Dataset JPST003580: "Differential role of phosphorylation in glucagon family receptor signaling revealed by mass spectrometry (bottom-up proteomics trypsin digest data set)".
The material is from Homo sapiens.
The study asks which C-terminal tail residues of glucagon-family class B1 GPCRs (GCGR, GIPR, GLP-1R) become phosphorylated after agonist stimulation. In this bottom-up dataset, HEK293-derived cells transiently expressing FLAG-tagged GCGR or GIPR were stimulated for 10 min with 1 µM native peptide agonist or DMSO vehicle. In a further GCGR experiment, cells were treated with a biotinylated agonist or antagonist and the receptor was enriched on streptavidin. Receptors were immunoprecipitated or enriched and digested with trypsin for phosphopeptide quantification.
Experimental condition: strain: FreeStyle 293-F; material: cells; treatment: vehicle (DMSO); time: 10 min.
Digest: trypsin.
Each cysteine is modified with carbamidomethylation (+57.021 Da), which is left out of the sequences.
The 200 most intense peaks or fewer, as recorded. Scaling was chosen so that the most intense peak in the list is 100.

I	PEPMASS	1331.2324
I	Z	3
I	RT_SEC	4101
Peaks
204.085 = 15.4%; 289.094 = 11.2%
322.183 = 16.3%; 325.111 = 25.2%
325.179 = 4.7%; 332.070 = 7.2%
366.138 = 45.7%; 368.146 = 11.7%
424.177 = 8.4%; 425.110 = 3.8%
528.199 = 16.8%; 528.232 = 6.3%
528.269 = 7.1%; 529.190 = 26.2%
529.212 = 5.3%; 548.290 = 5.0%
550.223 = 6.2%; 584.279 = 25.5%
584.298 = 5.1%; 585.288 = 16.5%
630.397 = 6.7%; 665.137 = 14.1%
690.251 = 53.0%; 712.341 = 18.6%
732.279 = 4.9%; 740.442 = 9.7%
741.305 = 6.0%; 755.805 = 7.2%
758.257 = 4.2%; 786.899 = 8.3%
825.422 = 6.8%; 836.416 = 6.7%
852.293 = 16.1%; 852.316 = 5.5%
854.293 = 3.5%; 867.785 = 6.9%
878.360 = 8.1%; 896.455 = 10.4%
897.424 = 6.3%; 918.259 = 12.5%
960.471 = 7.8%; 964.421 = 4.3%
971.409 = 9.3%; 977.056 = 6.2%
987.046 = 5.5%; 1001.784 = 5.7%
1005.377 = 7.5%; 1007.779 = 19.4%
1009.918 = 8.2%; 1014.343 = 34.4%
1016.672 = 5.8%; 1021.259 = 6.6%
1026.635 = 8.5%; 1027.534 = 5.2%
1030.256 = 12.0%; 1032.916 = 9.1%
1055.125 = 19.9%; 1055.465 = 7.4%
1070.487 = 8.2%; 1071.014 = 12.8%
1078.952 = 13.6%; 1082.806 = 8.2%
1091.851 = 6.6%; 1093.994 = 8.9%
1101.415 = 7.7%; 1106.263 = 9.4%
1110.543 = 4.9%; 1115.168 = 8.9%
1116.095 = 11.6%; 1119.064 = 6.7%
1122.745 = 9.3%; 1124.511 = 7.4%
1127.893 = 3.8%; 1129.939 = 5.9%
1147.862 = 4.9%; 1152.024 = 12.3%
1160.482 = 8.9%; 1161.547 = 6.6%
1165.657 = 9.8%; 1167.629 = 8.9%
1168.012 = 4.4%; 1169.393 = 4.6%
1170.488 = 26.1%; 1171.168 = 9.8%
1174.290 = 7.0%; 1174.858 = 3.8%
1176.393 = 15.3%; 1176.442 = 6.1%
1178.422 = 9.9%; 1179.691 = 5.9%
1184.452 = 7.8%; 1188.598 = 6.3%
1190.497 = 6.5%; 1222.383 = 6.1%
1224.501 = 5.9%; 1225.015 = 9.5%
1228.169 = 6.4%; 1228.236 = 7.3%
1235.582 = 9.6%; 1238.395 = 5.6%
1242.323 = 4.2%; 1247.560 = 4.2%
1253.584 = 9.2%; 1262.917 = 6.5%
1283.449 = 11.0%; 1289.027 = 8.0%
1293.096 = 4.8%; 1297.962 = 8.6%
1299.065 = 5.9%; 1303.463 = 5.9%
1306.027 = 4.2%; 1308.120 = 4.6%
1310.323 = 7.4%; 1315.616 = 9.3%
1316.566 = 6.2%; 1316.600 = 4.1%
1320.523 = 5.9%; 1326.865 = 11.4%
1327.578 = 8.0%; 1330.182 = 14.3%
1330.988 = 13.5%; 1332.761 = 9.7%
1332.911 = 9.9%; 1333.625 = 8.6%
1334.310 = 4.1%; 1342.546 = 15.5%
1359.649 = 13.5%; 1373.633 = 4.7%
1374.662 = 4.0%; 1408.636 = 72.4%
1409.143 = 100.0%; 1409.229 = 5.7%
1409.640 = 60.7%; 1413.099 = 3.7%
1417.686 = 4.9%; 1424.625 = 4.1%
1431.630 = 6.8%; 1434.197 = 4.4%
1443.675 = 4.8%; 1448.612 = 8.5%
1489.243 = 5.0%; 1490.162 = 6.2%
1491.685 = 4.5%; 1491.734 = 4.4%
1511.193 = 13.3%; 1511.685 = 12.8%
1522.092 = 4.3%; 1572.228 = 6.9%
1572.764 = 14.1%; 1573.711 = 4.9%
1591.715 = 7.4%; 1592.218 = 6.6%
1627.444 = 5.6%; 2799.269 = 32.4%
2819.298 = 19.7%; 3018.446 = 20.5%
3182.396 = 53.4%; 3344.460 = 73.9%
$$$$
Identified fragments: [(204.085, "HexNAc"), (322.183, "y2"), (366.138, "HexHexNAc"), (528.199, "Hex2HexNAc"), (584.279, "y4"), (585.288, "y4 iso1"), (712.341, "y5"), (825.422, "y6"), (836.416, "y14++"), (896.455, "y7"), (1115.168, "Y4+++"), (1152.024, "y20++"), (1327.578, "b12"), (1408.636, "Y1++"), (1409.143, "Y1++ iso1"), (1409.640, "Y1++ iso2"), (1572.764, "y13")]
Putative peptide: FYATN[Glycan:HexNAc2Hex6]DTEVAQSNFEALQDFFR
Certainty: 90%
Modified residues: an N-glycan of composition HexNAc2Hex6 on N5
Molecular formula: C170H251N31O79
Precursor mass error: +4.4 ppm
Explained intensity: 25%
Bonds covered: 9 of 21
Protein: Lysosomal protective protein (CTSA, P10619)
Residues: 141-162
Organism: Homo sapiens